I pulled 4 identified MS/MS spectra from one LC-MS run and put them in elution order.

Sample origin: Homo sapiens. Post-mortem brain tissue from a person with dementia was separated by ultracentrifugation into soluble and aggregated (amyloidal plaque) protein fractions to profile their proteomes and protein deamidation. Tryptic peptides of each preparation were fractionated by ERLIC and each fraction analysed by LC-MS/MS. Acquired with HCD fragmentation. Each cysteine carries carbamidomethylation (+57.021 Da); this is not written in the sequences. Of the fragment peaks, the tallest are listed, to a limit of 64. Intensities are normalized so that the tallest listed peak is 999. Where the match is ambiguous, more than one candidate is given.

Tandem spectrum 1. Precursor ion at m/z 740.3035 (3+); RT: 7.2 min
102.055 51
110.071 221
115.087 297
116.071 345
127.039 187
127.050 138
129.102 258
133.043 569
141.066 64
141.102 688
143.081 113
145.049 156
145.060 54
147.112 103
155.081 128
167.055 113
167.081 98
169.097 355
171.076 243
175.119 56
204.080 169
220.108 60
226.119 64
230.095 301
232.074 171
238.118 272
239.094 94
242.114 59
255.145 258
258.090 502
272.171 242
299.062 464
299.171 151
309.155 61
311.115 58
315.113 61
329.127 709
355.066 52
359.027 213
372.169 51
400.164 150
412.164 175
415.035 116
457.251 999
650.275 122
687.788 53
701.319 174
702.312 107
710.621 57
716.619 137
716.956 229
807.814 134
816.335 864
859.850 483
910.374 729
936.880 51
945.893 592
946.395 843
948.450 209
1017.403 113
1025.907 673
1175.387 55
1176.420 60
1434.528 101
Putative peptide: APCATSPCGGAGCRDEDGQPR
Conf.: almost certain
Elemental formula: C84H135N31O34S3 | Precursor mass error: -2.8 ppm | Organism: Homo sapiens | Order taken from the database: A1-P2, S6-C8, G9-D15, E16-D17, G18-Q19
Peak annotations: E immonium (102.055); C(cam) immonium (133.043); a2 (141.102); b2 (169.097); y1 (175.119); internal-CA-CO (204.080); internal-QP (226.119); internal-PC-CO (230.095); internal-CA (232.074); y2-NH3 (255.145); internal-PC (258.090); y2 (272.171); b3-H2O (311.115); internal-PCG (315.113); b3 (329.127); a4 (372.169); b4 (400.164); y4 (457.251); y12-H2O^2 (650.275); y13^2 (687.788); y6 (701.319); y15-NH3^2 (807.814); y16^2 (859.850); y17^2 (910.374); y18-H2O^2 (936.880); y18^2 (945.893); y18^2 13C (946.395); y19-NH3^2 (1017.403); y19^2 (1025.907)

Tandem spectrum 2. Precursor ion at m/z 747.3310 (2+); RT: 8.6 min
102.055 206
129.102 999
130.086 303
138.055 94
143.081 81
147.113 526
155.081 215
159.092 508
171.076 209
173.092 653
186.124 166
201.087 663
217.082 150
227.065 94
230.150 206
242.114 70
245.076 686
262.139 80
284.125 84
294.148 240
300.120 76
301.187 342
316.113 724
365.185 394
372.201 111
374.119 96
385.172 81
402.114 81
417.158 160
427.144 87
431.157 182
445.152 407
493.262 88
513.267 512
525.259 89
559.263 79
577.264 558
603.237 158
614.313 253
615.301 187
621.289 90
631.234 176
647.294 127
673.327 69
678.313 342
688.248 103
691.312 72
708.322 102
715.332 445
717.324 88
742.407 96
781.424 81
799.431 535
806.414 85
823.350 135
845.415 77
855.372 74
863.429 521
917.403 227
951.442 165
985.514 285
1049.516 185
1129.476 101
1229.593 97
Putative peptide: AEDEWGKTPDAM[Oxidation]K
Conf.: almost certain
Elemental formula: C63H96N16O24S | Precursor mass error: -2.0 ppm | Organism: Homo sapiens | Order taken from the database: A1-E2, P9-D10
Peak annotations: E immonium (102.055); y1-H2O (129.102); y1-NH3 (130.086); y1 (147.113); W immonium (159.092); a2 (173.092); internal-GK (186.124); b2 (201.087); internal-ED-CO (217.082); internal-ED-H2O (227.065); y2-CH4SO (230.150); internal-ED (245.076); internal-PDA (284.125); y2 (294.148); y3-CH4SO (301.187); b3 (316.113); y3 (365.185); internal-WGK (372.201); internal-EDE (374.119); internal-TPDA (385.172); b4-H2O (427.144); internal-DEW (431.157); b4 (445.152); y5-CH4SO (513.267); y9^2 (525.259); y5 (577.264); a5 (603.237); y6-CH4SO (614.313); b5 (631.234); y11^2 (647.294); y6 (678.313); b6 (688.248); prec-CH4SO^2 (715.332); y7-CH4SO (742.407); y8-CH4SO (799.431); y7 (806.414); y8-H2O (845.415); y8 (863.429); b8 (917.403); y9-CH4SO (985.514); y9 (1049.516); b10 (1129.476)

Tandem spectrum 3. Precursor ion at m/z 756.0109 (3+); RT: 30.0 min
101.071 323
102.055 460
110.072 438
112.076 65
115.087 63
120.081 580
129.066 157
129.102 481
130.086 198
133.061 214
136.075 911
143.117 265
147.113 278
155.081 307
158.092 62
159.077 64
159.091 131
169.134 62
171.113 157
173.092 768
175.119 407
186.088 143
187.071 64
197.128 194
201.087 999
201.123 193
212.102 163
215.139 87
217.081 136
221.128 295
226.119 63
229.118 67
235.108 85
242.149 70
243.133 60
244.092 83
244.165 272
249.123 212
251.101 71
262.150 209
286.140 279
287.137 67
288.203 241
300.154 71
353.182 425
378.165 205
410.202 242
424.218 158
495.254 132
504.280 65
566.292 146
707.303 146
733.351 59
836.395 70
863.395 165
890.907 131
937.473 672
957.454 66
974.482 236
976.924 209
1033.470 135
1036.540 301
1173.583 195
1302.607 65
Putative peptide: AELGDYDAEEHVGNYVSELR
Conf.: highly likely
Elemental formula: C97H144N26O37 | Precursor mass error: -3.4 ppm | Organism: Homo sapiens | Order taken from the database: A1-E2, G4-D5, Y6-E10, G13-V16, S17-E18
Peak annotations: E immonium (102.055); H immonium (110.072); Y immonium (136.075); internal-LG-CO (143.117); y1-NH3 (158.092); internal-DA-CO (159.077); internal-LG (171.113); a2 (173.092); y1 (175.119); internal-DA (187.071); b2 (201.087); internal-EL-CO (215.139); internal-SE (217.081); internal-EL (243.133); internal-LGD (286.140); y2 (288.203); internal-ELG (300.154); b4-H2O (353.182); y4 (504.280); y15^2 (890.907); y8 (937.473); y17^2 (976.924); y18^2 (1033.470); y9 (1036.540); y10 (1173.583)

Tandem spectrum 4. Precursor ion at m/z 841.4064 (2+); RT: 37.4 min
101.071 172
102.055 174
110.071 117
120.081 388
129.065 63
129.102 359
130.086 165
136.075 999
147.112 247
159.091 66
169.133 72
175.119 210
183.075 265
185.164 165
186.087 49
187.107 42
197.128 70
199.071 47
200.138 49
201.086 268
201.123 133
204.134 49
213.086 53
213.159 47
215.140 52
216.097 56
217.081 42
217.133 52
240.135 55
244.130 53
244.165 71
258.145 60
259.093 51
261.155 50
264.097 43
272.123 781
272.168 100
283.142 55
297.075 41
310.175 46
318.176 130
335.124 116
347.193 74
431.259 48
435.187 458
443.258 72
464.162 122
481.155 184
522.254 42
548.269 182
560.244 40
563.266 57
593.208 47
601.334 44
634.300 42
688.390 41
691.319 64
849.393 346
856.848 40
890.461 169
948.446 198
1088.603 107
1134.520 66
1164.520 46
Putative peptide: [Acetyl]-SAAYLWVGTGASEAEK
Conf.: almost certain
Elemental formula: C75H112N18O26 | Precursor mass error: -0.8 ppm | Organism: Homo sapiens | Order taken from the database: S1-A2, G8-T9, S12-E13, A14-E15
Peak annotations: internal-GA-CO (101.071); a1 (102.055); internal-GA (129.065); y1-H2O (129.102); y1-NH3 (130.086); Y immonium (136.075); y1 (147.112); W immonium (159.091); b2-H2O (183.075); internal-SE-H2O (199.071); b2 (201.086); internal-GTG (216.097); internal-SE (217.081); a3 (244.130); y2-H2O (258.145); b3 (272.123); y3 (347.193); b4 (435.187); b5 (548.269); y5 (563.266); y6 (634.300); y7 (691.319); y9 (849.393); y10 (948.446); y11 (1134.520)